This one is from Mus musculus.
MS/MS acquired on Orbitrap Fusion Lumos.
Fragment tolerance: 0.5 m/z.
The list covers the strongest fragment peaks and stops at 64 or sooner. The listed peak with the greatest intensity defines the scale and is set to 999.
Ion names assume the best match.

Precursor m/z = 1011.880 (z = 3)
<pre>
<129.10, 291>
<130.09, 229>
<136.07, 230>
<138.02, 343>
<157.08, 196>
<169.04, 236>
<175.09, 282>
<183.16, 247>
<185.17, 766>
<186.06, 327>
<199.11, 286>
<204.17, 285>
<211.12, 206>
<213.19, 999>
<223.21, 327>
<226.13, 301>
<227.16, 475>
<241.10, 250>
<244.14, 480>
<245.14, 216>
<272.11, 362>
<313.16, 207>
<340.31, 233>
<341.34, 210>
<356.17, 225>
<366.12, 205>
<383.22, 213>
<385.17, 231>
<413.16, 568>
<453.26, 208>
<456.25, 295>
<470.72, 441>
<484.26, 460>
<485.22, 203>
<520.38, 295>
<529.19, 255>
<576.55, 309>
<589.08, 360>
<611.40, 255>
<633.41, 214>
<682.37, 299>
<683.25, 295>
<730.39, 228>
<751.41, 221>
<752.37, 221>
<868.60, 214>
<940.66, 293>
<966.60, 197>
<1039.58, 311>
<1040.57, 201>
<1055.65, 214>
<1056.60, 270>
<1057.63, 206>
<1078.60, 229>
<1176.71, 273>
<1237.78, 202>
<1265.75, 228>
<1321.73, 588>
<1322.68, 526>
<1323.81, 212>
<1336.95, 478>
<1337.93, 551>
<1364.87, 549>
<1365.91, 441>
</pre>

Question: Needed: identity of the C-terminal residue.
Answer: K = lysine.

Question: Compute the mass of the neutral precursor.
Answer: 3032.618 Da, found by subtracting 1.00728 from the m/z and multiplying the difference by 3.

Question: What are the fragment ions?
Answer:
y(2) +PK	244.14
b(2) +VI	213.19
b(5) +LPP	520.38
b(10)	1055.65
b(12) +PL	1265.75
b(12) 2+	633.41
b(13) +V	1364.87
b(14) 2+ +H	751.41
y(1)-H2O	129.10
y(2)-H2O	226.13
y(2)-NH3	227.16
y(3)-H3PO4	313.16
y(3)-H3PO4 2+	157.08
y(7)-H3PO4	611.40
y(8)-H3PO4	682.37
y(11)-H3PO4	966.60
y(14)-H3PO4	1321.73
a(2)	185.17
a(12)	1237.78
b(13) isotope	1365.91

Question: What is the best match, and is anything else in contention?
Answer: VILPPRPGPQPLVHIPEEGVQAGAGLS(ph)PK (0.99)

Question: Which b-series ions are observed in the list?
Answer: b2, b5, b10, b12, b13 and b14.